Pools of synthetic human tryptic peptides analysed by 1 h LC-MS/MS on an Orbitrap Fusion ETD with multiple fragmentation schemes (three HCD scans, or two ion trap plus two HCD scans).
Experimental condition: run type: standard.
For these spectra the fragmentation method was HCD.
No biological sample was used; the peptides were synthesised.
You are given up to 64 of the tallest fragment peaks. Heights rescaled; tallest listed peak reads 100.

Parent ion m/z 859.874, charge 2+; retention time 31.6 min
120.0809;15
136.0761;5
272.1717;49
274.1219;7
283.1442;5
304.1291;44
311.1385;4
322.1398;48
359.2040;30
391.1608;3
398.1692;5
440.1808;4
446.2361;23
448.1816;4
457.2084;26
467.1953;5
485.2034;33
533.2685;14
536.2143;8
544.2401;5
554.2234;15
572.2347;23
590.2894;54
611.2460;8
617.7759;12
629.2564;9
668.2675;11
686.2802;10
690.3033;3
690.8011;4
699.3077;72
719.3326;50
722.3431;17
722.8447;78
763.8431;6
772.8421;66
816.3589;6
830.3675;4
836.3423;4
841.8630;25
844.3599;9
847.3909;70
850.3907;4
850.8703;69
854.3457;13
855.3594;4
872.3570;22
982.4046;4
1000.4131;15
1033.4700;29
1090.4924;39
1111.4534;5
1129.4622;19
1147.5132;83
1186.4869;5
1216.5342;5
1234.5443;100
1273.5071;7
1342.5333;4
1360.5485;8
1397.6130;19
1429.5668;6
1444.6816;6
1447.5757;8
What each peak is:
120.0809: immonium F
136.0761: immonium Y
272.1717: y2
283.1442: internal-FY-CO
304.1291: b3-H2O
311.1385: internal-FY
322.1398: b3
359.2040: y3
398.1692: internal-SFY
446.2361: y4
457.2084: a4
467.1953: b4-H2O
485.2034: b4
533.2685: y5
544.2401: a5
554.2234: b5-H2O
572.2347: b5
590.2894: y6
611.2460: b6-H2O
617.7759: y12++
629.2564: b6
668.2675: b7-H2O
686.2802: b7
690.3033: y13-H2O++
690.8011: y13-NH3++
699.3077: y13++
719.3326: y7
763.8431: y14-H2O++
772.8421: y14++
816.3589: y15++
830.3675: y8-NH3
844.3599: a8
847.3909: y8
850.8703: parent-H2O++
854.3457: b8-H2O
872.3570: b8
982.4046: b9-H2O
1000.4131: b9
1033.4700: y9
1090.4924: y10
1111.4534: b10-H2O
1129.4622: b10
1147.5132: y11
1186.4869: b11
1216.5342: y12-H2O
1234.5443: y12
1273.5071: b12
1342.5333: b13-H2O
1360.5485: b13
1397.6130: y13
1429.5668: b14-H2O
1447.5757: b14
Best hit: SSFYSGGWQEGSSSPR (very strong)
Mods: none
Formula: C74H103N21O27